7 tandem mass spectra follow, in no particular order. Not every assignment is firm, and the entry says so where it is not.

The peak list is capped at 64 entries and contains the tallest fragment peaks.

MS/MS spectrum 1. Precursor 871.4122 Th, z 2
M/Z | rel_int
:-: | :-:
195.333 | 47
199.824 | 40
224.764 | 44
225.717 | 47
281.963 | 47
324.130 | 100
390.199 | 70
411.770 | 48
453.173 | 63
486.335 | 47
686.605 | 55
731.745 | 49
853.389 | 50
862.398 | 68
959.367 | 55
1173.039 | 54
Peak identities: 390.199: y(3) +NEK; 324.130: b(3) +GEH; 453.173: b(4) +E; 862.398: precursor-NH3++
Hits: {"GEHENTVNTLQQNEK selected as M+1": "60%"}
Neutral mass: 1740.810 Da (M+1 peak)

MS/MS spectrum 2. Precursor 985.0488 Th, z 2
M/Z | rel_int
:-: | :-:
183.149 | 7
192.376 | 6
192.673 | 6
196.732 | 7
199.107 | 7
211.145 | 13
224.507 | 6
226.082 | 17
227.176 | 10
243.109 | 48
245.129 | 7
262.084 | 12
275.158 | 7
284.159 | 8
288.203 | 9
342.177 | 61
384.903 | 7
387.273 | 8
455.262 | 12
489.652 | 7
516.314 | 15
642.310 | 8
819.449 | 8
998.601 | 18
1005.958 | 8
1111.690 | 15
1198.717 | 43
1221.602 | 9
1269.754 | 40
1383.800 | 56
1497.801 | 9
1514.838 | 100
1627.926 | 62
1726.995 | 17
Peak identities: 288.203: y(2) +LR; 387.273: y(3) +V; 516.314: y(4) +E; 998.601: y(8); 1111.690: y(9) +L; 1198.717: y(10) +S; 1269.754: y(11) +A; 1383.800: y(12) +N; 1514.838: y(13) +M; 1627.926: y(14) +I; 1726.995: y(15) +V; 243.109: b(2) +NQ; 342.177: b(3) +V; 455.262: b(4) +I; 1497.801: y(13)-NH3; 226.082: b(2)-NH3; 227.176: int. LI
Hits: {"NQVIMNASLQQLIEVLR": "99%"}
Monoisotopic mass: 1968.0826 Da; Bonds covered: 11 of 16; Neutral mass: 1968.083 Da; Peptide ends: one end was not made by the enzyme

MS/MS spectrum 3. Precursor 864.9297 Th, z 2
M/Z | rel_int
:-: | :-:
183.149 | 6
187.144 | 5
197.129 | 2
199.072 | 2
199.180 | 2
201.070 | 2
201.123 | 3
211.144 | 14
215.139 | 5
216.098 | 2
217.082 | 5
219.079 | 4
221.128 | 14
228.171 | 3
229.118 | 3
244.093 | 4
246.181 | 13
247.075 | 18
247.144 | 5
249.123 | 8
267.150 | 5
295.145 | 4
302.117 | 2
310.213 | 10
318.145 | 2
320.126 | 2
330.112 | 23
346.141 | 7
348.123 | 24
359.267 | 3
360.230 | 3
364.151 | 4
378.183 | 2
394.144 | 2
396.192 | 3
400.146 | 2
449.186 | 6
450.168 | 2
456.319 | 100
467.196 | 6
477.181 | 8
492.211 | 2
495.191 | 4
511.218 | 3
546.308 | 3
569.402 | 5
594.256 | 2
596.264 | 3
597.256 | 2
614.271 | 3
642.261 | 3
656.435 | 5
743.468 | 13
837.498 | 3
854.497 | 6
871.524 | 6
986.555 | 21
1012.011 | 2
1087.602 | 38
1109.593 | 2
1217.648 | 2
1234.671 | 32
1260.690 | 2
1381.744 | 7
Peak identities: 246.181: y(2) +VK; 359.267: y(3) +L; 456.319: y(4) +P; 569.402: y(5) +I; 656.435: y(6) +S; 743.468: y(7) +S; 871.524: y(8) +Q; 986.555: y(9) +D; 1087.602: y(10) +T; 1234.671: y(11) +F; 1381.744: y(12) +F; 247.075: b(2) +MD; 348.123: b(3) +T; 495.191: b(4) +F; 642.261: b(5) +F; 228.171: y(2)-H2O; 854.497: y(8)-NH3; 1217.648: y(11)-NH3; 330.112: b(3)-H2O; 477.181: b(4)-H2O; 219.079: a(2); 320.126: a(3); 467.196: a(4); 183.149: int. IP-CO; 199.072: int. DT-H2O; 201.123: int. SI; 211.144: int. IP; 216.098: int. QS; 217.082: int. DT; 221.128: int. TF-CO; 244.093: int. DQ; 249.123: int. TF; 267.150: int. FF-CO; 295.145: int. FF; 310.213: int. PLV; 346.141: int. DTF-H2O; 364.151: int. DTF; 378.183: int. TFF-H2O; 396.192: int. TFF; 492.211: int. FTDQ; 511.218: int. DTFF
Hits: {"MDTFFTDQSSIPLVK": "99%"}
Monoisotopic mass: 1727.8440 Da; Bonds covered: 12 of 14; Neutral mass: 1727.845 Da; Peptide ends: one end was not made by the enzyme

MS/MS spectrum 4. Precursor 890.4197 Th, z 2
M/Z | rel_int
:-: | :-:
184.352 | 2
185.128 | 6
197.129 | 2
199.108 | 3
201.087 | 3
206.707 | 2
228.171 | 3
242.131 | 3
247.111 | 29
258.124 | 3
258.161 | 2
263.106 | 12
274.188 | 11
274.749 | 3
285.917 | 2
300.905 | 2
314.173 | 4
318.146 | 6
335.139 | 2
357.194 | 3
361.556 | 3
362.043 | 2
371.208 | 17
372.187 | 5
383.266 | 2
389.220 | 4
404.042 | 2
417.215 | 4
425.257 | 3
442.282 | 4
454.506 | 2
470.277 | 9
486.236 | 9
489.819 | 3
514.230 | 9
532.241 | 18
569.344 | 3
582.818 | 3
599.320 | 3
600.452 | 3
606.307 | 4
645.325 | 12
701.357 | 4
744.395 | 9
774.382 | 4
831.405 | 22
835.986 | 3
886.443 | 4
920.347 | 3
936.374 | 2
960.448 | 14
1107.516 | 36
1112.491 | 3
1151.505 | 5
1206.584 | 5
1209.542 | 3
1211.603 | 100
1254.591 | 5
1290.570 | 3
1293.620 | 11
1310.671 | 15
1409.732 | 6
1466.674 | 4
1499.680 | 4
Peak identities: 774.382: y(6); 831.405: y(7) +G; 960.448: y(8) +E; 1107.516: y(9) +F; 1206.584: y(10) +V; 1293.620: y(11) +S; 185.128: b(2) +LA; 314.173: b(3) +E
Hits: {"LAEGDSVFEGPLMEER selected as M+1": "99%"}
Monoisotopic mass: 1777.8193 Da; Bonds covered: 8 of 15; Neutral mass: 1778.825 Da (M+1 peak)

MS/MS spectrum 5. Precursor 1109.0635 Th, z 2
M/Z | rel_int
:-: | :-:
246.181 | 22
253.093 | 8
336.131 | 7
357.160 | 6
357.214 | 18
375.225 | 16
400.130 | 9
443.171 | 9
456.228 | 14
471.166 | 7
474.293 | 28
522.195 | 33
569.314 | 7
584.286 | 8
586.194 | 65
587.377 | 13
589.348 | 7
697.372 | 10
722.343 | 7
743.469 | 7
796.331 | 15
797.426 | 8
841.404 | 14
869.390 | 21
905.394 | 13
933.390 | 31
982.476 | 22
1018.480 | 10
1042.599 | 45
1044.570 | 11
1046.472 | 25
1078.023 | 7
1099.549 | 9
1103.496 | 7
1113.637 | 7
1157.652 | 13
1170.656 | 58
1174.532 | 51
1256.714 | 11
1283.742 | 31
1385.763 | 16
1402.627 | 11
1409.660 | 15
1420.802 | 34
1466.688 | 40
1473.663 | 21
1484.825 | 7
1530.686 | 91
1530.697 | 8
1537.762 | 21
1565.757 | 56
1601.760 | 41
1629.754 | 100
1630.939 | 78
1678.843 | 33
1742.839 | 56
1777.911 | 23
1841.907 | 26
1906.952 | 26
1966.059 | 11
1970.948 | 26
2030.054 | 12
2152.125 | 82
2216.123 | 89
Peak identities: 246.181: y(2) +VK; 375.225: y(3) +E; 474.293: y(4) +V; 587.377: y(5) +I; 743.469: y(7) +GV; 1042.599: y(10) +PMA; 1113.637: y(11) +A; 1170.656: y(12) +G; 1283.742: y(13) +I; 1420.802: y(14) +H; 1630.939: y(16) +PL; 2030.054: y(19) +M[+15.9949]HD; 471.166: b(4); 586.194: b(5) +D; 796.331: b(7) +PL; 933.390: b(8) +H; 1046.472: b(9) +I; 1103.496: b(10) +G; 1174.532: b(11) +A; 1402.627: b(13) +PM; 1473.663: b(14) +A; 1530.686: b(15) +G; 1629.754: b(16) +V; 1742.839: b(17) +I; 1841.907: b(18) +V; 1970.948: b(19) +E; 357.214: y(3)-H2O; 1966.059: y(19)-CH4SO; 522.195: b(5)-CH4SO; 869.390: b(8)-CH4SO; 982.476: b(9)-CH4SO; 1409.660: b(14)-CH4SO; 1466.688: b(15)-CH4SO; 1565.757: b(16)-CH4SO; 1678.843: b(17)-CH4SO; 1777.911: b(18)-CH4SO; 1906.952: b(19)-CH4SO; 443.171: a(4); 905.394: a(8); 1018.480: a(9); 1601.760: a(16); 2216.123: precursor; 253.093: int. HD; 357.160: int. GAPM; 400.130: int. DM[+15.9949]H; 456.228: int. PMAGV; 569.314: int. PMAGVI; 589.348: int. PLHIGA
Hits: {"ADM[+15.9949]HDPLHIGAPMAGVIVEVK selected as M+1": "99%"}
Monoisotopic mass: 2215.1129 Da; Bonds covered: 15 of 20; Neutral mass: 2216.112 Da (M+1 peak)

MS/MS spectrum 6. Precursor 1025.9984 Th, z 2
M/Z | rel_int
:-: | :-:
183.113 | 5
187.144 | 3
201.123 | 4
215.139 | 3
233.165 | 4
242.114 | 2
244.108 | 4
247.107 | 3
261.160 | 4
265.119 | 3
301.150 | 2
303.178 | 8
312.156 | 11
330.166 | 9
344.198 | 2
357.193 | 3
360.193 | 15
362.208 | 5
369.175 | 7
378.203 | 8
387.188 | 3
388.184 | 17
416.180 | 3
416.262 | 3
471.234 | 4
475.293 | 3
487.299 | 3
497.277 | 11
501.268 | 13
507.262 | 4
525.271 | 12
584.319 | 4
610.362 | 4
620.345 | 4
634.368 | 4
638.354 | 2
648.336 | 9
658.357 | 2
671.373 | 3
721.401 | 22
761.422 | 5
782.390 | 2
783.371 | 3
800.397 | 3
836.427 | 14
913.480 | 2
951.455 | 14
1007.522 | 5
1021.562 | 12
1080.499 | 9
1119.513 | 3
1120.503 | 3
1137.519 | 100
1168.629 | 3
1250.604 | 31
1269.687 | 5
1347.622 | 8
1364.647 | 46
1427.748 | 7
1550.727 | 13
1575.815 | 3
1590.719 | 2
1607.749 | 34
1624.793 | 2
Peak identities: 303.178: y(2) +QR; 416.262: y(3) +I; 487.299: y(4) +A; 634.368: y(5) +F; 721.401: y(6) +S; 836.427: y(7) +D; 951.455: y(8) +D; 1080.499: y(9) +E; 1137.519: y(10) +G; 1250.604: y(11) +I; 1364.647: y(12) +N; 1550.727: y(13) +W; 1607.749: y(14) +G; 201.123: b(2) +LS; 330.166: b(3) +E; 800.397: b(7); 913.480: b(8) +I; 1119.513: y(10)-H2O; 1347.622: y(12)-NH3; 1590.719: y(14)-NH3; 183.113: b(2)-H2O; 312.156: b(3)-H2O; 782.390: b(7)-H2O; 783.371: b(7)-NH3; 244.108: int. GW; 357.193: int. LGW; 387.188: int. SELG; 471.234: int. LGWN
Hits: {"LSELGWNIGEDDSFAIQR selected as M+1": "99%"}
Monoisotopic mass: 2048.9803 Da; Bonds covered: 15 of 17; Neutral mass: 2049.982 Da (M+1 peak)

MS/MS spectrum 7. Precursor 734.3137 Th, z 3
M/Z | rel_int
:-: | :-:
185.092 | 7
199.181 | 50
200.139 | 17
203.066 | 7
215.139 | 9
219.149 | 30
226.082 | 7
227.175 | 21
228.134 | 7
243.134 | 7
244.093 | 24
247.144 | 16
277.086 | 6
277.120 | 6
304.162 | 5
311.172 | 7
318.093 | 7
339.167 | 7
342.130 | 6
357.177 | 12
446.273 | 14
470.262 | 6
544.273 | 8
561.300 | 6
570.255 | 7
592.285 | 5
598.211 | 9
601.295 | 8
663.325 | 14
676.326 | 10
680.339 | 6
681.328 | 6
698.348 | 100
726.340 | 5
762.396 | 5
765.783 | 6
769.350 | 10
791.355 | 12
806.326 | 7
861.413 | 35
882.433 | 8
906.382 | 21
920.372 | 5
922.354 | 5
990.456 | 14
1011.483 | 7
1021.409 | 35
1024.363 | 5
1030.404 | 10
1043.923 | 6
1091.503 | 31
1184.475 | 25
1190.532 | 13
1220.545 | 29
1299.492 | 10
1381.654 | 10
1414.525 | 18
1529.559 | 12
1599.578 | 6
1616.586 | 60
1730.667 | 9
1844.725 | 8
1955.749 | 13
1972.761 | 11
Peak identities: 446.273: y(4); 561.300: y(5) +D; 676.326: y(6) +D; 791.355: y(7) +D; 906.382: y(8) +D; 1021.409: y(9) +D; 1184.475: y(10) +Y; 1299.492: y(11) +D; 1414.525: y(12) +D; 1529.559: y(13) +D; 1616.586: y(14) +S; 922.354: y(16)++ +NI; 1972.761: y(17) +E; 227.175: b(2) +IL; 470.262: b(4) +EN; 544.273: y(5)-NH3; 199.181: a(2); 318.093: int. SDD; 339.167: int. LEN-H2O; 357.177: int. LEN
Hits: {"ILENISDDDYDDDDDGNKK selected as M+2": "99%"}
Monoisotopic mass: 2197.9135 Da; Bonds covered: 14 of 18; Neutral mass: 2199.919 Da (M+2 peak)

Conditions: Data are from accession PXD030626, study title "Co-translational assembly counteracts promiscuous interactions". The sample was sourced from Saccharomyces cerevisiae. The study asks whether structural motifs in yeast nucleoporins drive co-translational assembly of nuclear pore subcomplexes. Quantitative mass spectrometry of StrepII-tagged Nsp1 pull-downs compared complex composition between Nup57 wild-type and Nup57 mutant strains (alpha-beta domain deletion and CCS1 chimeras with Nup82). Strep-Tactin affinity pull-down eluates reduced (TCEP), alkylated (IAA), S-trap tryptic digestion, OASIS desalting; nano-LC C18 (50 cm) 90 min gradient, data-dependent HCD on Orbitrap Fusion Lumos. The digesting enzyme was trypsin. The experiment used Orbitrap Fusion Lumos as its mass spectrometer. Note that fragments of known charge are reported as if singly charged.